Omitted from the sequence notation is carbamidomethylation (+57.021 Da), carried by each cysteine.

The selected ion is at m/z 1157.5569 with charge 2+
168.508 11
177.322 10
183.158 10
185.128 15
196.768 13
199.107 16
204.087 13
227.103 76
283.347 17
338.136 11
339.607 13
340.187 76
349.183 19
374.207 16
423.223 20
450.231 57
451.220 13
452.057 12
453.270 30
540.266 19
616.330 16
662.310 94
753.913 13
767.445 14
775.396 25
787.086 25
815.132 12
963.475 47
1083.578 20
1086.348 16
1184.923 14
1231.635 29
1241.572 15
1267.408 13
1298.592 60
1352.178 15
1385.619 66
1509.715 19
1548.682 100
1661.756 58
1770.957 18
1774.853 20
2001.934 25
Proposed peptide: AIEPEIIYSGYDSTLPDTSSR
Probability correct: 99%
Modified residues: none | Formula: C101H156N24O38 | Calculated monoisotopic mass: 2313.1012 Da | Mass error: -0.9 ppm | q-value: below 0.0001 | Observed mass: 2313.099 Da
Identified fragments:
y3 349.18
y4 450.23
y6 662.31
y7 775.40
y9 963.48
y11 1241.57
y12 1298.59
y13 1385.62
y14 1548.68
y15 1661.76
y16 1774.85
b2 185.13
b5 540.27
internal EP-CO 199.11
internal EP 227.10
internal IEP 340.19
internal PEII 453.27
internal PEIIY 616.33

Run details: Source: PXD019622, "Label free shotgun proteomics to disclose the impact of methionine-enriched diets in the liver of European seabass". Taxonomy: Dicentrarchus labrax. Experimental condition: material: liver; time: 85 days of feeding. Digested with trypsin. The mass spectrometer was Q Exactive.